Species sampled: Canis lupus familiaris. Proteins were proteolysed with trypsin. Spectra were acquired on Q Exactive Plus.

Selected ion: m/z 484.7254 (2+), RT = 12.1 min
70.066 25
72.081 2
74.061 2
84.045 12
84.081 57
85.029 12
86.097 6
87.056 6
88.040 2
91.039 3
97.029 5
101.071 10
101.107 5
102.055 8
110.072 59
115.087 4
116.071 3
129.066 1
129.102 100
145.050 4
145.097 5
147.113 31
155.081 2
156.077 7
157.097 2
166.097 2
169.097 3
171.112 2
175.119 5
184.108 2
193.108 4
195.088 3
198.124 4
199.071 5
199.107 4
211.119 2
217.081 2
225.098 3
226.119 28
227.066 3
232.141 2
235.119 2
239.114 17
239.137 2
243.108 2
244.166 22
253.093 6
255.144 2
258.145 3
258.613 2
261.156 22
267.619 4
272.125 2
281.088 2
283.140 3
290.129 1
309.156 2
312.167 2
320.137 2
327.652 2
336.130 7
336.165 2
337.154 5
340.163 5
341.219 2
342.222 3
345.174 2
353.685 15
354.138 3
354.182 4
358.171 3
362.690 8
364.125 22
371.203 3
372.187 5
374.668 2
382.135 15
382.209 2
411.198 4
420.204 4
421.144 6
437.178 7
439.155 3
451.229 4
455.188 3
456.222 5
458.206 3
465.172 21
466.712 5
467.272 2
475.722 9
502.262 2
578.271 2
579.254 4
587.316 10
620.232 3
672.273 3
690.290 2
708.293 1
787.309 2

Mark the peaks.
147.11 y(1) +K; 261.16 y(2) +N; 587.32 y(5) +TPQ; 362.69 y(6) 2+ +H; 420.20 y(7) 2+ +D; 382.14 b(3) +EDH; 708.29 b(6) +TPQ; 129.10 y(1)-H2O; 371.20 y(3)-H2O; 372.19 y(3)-NH3; 353.69 y(6)-H2O 2+; 411.20 y(7)-H2O 2+; 227.07 b(2)-H2O; 364.13 b(3)-H2O; 465.17 b(4)-H2O; 690.29 b(6)-H2O; 102.06 a(1); 217.08 a(2); 354.14 a(3); 475.72 prec-H2O 2+; 336.17 internal HTP; 340.16 internal PQN; 70.07 imm(P); 74.06 imm(T); 84.05 imm(E-H2O); 84.08 imm(K-NH3); 87.06 imm(N); 88.04 imm(D); 101.07 imm(Q); 101.11 imm(K); 110.07 imm(H)

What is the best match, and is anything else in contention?
1. EDHTPQNK | probable

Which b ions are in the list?
b3 and b6.

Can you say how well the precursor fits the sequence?
That is an error of +0.3 ppm, since the calculated m/z is 484.7252.

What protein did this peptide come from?
L-lactate dehydrogenase (LDHA, A0A8C0PCN9), residues 74 to 81; it is shared, with other genes numbering 1.

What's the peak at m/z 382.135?
That's b(3) at m/z 382.135, in other words the first 3 residues (EDH), charge 1+.